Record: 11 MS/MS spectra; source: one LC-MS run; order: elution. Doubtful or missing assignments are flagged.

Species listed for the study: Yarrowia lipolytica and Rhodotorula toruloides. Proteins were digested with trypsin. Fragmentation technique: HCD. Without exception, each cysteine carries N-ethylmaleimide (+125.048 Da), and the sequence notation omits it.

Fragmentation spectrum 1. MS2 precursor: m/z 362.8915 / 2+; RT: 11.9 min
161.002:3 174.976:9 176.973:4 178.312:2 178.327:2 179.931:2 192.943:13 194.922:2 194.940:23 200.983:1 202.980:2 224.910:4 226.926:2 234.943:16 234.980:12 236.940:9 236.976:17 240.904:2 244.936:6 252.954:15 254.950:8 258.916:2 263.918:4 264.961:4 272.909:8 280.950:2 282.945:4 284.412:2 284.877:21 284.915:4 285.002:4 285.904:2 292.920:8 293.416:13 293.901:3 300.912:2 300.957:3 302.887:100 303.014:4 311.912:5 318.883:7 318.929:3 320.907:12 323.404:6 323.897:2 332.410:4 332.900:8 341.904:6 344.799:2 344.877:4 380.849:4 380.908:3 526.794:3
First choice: none found
Precursor neutral mass: 723.768 Da

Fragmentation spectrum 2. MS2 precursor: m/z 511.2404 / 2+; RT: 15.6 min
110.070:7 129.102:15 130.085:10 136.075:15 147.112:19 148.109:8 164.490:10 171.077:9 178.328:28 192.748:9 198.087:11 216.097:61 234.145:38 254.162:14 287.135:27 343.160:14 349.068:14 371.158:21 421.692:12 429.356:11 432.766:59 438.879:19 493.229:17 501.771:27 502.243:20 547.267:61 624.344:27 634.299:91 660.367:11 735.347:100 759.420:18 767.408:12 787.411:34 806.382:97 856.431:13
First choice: TNATSPSGMR
Certainty: probable
Chemical formula: C39H68N14O16S
Theoretical neutral mass: 1020.4658 Da
Matched intensity: 49%
Precursor neutral mass: 1020.466 Da
Explained peaks: 547.27 -> y5, 634.30 -> y6, 735.35 -> y7, 806.38 -> y8, 216.10 -> b2, 287.14 -> b3, 198.09 -> b2-H2O, 371.16 -> b4-NH3

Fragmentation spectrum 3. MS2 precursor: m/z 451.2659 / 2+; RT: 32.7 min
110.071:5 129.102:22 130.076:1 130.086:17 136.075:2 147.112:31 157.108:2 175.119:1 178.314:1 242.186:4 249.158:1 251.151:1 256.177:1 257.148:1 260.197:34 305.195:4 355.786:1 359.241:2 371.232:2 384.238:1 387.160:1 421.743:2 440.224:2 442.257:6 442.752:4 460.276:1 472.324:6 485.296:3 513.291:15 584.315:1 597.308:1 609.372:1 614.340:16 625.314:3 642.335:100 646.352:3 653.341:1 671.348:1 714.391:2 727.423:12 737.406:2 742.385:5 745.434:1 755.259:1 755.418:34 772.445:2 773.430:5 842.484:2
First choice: RVWAELK
Certainty: probable
Chemical formula: C42H68N12O10
Theoretical neutral mass: 900.5181 Da
Matched intensity: 84%
Precursor neutral mass: 900.517 Da
Explained peaks: 147.11 -> y1, 260.20 -> y2, 460.28 -> y4, 646.35 -> y5, 256.18 -> b2, 442.26 -> b3, 513.29 -> b4, 257.15 -> b4++, 642.34 -> b5, 755.42 -> b6, 129.10 -> y1-H2O, 130.09 -> y1-NH3, 242.19 -> y2-H2O, 371.23 -> y3-H2O, 625.31 -> b5-NH3, 737.41 -> b6-H2O, 485.30 -> a4, 614.34 -> a5, 727.42 -> a6, 442.75 -> prec-NH3++
Probably mixed in: RQIDASAHLLAR, charge 3, m/z 450.92; its peaks: 175.12 -> y1, 359.24 -> y3, 472.32 -> y4, 584.32 -> b5, 671.35 -> b6, 742.39 -> b7

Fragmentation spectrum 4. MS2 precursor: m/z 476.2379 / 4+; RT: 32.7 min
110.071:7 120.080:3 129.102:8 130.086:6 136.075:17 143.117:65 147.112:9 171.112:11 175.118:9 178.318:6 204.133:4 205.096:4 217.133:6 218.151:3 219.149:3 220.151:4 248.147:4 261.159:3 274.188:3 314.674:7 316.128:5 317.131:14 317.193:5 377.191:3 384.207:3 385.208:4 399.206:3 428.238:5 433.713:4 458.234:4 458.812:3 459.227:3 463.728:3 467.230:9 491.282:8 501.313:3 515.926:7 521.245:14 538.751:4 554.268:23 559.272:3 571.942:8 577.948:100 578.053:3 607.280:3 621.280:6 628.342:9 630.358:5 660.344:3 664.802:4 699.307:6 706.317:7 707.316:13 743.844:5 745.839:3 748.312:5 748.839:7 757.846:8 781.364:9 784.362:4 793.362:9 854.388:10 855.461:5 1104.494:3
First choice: unassigned
Precursor neutral mass: 1900.922 Da

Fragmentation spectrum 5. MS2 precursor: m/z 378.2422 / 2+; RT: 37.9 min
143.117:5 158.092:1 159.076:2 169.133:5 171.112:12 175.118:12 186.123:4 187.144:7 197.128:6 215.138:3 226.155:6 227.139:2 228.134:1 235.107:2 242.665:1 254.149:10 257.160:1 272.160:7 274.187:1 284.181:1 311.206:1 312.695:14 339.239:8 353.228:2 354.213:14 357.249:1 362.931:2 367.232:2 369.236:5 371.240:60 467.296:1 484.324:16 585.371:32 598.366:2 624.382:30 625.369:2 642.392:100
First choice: IGTLPVR
Certainty: confident
Chemical formula: C34H62N10O9
Theoretical neutral mass: 754.4701 Da
Matched intensity: 92%
Precursor neutral mass: 754.470 Da
Explained peaks: 175.12 -> y1, 274.19 -> y2, 371.24 -> y3, 484.32 -> y4, 242.67 -> y4++, 585.37 -> y5, 642.39 -> y6, 171.11 -> b2, 272.16 -> b3, 158.09 -> y1-NH3, 257.16 -> y2-NH3, 353.23 -> y3-H2O, 354.21 -> y3-NH3, 467.30 -> y4-NH3, 284.18 -> y5-H2O++, 624.38 -> y6-H2O, 625.37 -> y6-NH3, 312.70 -> y6-H2O++, 254.15 -> b3-H2O, 367.23 -> b4-H2O, 143.12 -> a2, 369.24 -> prec-H2O++, 159.08 -> internal-GT, 169.13 -> internal-PV-CO, 187.14 -> internal-TL-CO, 197.13 -> internal-PV, 215.14 -> internal-TL

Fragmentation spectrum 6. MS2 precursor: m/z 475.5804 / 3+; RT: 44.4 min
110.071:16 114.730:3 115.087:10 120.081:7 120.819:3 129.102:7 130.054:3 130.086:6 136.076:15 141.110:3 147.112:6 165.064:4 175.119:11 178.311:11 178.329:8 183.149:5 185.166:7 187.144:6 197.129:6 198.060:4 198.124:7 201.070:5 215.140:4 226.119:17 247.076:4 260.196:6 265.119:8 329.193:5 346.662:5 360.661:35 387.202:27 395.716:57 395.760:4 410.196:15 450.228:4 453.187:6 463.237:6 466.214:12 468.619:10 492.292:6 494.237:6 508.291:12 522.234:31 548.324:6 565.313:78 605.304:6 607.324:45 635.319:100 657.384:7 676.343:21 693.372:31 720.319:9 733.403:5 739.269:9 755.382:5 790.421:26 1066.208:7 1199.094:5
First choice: DRYSIPQGGLYR
Certainty: probable
Chemical formula: C63H97N19O19
Theoretical neutral mass: 1423.7208 Da
Matched intensity: 62%
Precursor neutral mass: 1423.719 Da
Explained peaks: 175.12 -> y1, 508.29 -> y4, 565.31 -> y5, 693.37 -> y6, 790.42 -> y7, 395.72 -> y7++, 522.23 -> b4, 635.32 -> b5, 676.34 -> y6-NH3, 387.20 -> y7-NH3++, 450.23 -> b8-H2O++, 494.24 -> a4, 607.32 -> a5, 198.12 -> internal-PQ-CO, 226.12 -> internal-PQ, 136.08 -> imm. Y

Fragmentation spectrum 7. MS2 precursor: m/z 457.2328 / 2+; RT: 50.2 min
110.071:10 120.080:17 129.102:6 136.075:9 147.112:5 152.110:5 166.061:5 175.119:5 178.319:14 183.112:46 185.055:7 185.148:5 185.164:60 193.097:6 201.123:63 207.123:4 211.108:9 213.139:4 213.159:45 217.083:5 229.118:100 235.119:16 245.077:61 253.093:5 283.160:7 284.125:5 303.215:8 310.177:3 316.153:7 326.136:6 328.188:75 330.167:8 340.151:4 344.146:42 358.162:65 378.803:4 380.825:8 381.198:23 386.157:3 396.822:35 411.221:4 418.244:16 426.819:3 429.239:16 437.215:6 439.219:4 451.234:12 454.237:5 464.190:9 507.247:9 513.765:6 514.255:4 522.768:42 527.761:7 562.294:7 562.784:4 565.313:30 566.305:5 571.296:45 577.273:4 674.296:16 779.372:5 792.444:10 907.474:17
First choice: none found
Precursor neutral mass: 912.451 Da

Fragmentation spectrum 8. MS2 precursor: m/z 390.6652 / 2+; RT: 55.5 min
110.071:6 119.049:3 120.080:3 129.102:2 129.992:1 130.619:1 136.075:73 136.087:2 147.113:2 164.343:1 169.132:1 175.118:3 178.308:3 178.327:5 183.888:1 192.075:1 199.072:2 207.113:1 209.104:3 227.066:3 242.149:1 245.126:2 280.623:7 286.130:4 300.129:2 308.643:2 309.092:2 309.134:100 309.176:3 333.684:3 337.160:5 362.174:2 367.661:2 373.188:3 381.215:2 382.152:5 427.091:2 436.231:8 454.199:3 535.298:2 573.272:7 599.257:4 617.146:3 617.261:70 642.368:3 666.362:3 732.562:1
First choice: no reliable match
Precursor neutral mass: 779.316 Da

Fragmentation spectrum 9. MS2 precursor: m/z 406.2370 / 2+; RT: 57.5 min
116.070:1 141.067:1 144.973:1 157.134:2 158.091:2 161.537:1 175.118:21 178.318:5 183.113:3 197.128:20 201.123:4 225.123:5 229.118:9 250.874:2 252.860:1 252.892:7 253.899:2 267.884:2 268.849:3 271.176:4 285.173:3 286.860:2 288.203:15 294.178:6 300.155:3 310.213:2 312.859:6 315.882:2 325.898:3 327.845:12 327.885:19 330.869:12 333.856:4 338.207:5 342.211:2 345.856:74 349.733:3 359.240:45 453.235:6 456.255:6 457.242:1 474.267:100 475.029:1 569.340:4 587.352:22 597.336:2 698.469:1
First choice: (pyro)-QLLDLAR
Certainty: unlikely
Next best: (pyro)-QLLDIAR (unlikely); (pyro)-QLLDALR (unlikely)
Precursor neutral mass: 810.459 Da
Explained peaks (best match): 175.12 -> y1, 359.24 -> y3, 474.27 -> y4, 587.35 -> y5, 294.18 -> y5++, 225.12 -> b2, 338.21 -> b3, 453.24 -> b4, 158.09 -> y1-NH3, 342.21 -> y3-NH3, 456.26 -> y4-H2O, 457.24 -> y4-NH3, 569.34 -> y5-H2O, 285.17 -> y5-H2O++, 197.13 -> a2, 310.21 -> a3, 201.12 -> internal-LD-CO, 229.12 -> internal-LD, 300.16 -> internal-DLA

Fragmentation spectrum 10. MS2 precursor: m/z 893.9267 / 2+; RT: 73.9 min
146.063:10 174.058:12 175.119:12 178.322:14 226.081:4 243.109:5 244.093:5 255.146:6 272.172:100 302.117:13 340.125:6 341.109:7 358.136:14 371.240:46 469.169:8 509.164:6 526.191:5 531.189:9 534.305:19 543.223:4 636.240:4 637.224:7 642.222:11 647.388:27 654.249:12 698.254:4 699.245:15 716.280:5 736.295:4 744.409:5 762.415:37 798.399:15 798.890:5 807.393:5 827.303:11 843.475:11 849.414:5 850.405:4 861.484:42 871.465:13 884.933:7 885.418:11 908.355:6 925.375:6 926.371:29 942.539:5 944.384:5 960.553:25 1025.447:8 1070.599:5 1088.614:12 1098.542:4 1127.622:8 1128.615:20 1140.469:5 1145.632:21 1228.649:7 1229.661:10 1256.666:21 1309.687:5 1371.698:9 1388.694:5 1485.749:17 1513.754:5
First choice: no confident match
Precursor neutral mass: 1785.839 Da

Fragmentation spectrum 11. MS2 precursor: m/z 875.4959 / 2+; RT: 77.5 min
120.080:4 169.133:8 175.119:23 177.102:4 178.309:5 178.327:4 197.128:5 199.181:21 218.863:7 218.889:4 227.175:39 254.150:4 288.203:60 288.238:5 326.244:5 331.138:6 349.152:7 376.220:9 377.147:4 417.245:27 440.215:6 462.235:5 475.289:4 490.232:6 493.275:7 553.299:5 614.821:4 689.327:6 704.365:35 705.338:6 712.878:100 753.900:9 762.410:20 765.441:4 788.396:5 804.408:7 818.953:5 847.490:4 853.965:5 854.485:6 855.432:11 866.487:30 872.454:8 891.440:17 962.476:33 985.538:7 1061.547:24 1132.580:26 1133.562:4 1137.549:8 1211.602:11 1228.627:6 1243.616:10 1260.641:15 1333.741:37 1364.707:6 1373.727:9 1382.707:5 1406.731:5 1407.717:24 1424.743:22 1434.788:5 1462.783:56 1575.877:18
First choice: none found
Precursor neutral mass: 1748.977 Da